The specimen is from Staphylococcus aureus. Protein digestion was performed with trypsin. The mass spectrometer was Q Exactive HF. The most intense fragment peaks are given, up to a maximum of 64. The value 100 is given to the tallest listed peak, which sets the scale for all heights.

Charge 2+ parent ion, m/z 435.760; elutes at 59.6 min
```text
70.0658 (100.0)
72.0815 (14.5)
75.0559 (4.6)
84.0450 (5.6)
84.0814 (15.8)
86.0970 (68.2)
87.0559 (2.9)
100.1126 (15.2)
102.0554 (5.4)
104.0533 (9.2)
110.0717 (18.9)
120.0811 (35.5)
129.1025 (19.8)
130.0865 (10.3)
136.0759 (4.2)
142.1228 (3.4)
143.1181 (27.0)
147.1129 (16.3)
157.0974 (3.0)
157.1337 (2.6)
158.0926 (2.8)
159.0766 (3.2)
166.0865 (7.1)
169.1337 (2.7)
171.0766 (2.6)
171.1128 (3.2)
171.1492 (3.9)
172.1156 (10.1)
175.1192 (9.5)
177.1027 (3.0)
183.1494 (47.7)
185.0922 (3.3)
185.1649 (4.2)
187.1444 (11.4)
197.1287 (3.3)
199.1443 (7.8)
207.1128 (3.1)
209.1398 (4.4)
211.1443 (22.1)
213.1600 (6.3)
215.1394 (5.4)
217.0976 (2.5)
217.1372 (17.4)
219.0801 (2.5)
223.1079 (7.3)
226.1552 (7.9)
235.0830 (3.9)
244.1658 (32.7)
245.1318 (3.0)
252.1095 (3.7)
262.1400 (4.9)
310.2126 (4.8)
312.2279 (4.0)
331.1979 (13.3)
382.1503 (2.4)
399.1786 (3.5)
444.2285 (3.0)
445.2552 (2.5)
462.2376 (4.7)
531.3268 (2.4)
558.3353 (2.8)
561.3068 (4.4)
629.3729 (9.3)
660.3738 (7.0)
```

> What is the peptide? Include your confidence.
1. PLVVMSPK - confident, 99%

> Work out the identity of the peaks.
imm(P): 70.0658
imm(V): 72.0815
imm(K-NH3): 84.0814
imm(L/I): 86.0970
imm(M): 104.0533
y1-H2O: 129.1025
y1-NH3: 130.0865
y1: 147.1129
SP-CO internal: 157.0974
VV-CO internal: 171.1492
a2: 183.1494
SP internal: 185.0922
LV-CO internal: 185.1649
VV internal: 199.1443
b2: 211.1443
LV internal: 213.1600
MS internal: 219.0801
y4-NH3++: 223.1079
y2-H2O: 226.1552
y2: 244.1658
b3: 310.2126
LVV internal: 312.2279
y3: 331.1979
y4-H2O: 444.2285
y4: 462.2376
y5: 561.3068
y6: 660.3738